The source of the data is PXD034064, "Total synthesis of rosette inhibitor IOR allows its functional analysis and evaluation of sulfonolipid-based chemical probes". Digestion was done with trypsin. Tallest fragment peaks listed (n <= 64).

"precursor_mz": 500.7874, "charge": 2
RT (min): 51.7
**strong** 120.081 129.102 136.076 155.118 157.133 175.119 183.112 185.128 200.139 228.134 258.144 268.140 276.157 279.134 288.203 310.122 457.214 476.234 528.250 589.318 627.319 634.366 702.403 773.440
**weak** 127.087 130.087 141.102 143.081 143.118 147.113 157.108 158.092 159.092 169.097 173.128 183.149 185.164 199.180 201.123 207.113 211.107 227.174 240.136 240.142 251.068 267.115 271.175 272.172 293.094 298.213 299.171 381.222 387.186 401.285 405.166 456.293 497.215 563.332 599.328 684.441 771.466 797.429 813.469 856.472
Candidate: NLAILAEEK (confidence 99%)
PTMs: none
Chemical formula: C44H77N11O15
Calculated mass: 999.5601 Da
Share of listed intensity explained: 32%
Cleavages seen: 6 of 8
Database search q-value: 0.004
Precursor neutral mass: 999.560 Da
Stretches of unproven order: N1-L2, A6-E7
Interpreted peaks:
129.102: y1-H2O
130.087: y1-NH3
147.113: y1
200.139: a2
211.107: b2-NH3
228.134: b2
258.144: y2-H2O
271.175: a3
276.157: y2
298.213: int(LAI)
299.171: b3
387.186: y3-H2O
476.234: y4
589.318: y5
702.403: y6
773.440: y7